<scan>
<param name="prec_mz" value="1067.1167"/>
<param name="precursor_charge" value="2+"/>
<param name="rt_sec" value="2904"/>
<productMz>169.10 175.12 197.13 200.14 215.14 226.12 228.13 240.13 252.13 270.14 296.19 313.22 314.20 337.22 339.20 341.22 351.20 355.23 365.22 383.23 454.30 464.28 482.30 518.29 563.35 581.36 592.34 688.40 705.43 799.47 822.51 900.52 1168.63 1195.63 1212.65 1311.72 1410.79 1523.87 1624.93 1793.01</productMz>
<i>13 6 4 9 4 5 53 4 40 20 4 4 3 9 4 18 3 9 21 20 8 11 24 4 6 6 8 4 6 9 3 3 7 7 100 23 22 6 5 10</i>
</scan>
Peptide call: (+57.02)-LGIPATIVVPNTTPALTIER, 0.75
Assigned peaks: PA internal at 169.10; y1 at 175.12; VP internal at 197.13; a2 at 200.14; TI internal at 215.14; b2 at 228.13; PAT-18 internal at 252.13; PAT internal at 270.14; VVP internal at 296.19; a3 at 313.22; TIV internal at 314.20; GIPA internal at 339.20; b3 at 341.22; IPAT internal at 383.23; PATIV internal at 482.30; y4 at 518.29; PATIVV internal at 581.36; b6-18 at 592.34; b7-18 at 705.43; y7 at 799.47; b8 at 822.51; y11-17 at 1195.63; y11 at 1212.65; y12 at 1311.72; y13 at 1410.79; y14 at 1523.87; y15 at 1624.93; y17 at 1793.01

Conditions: Conditions of this sample: genotype: wild type. Digest: trypsin. Peptide fragmentation: HCD.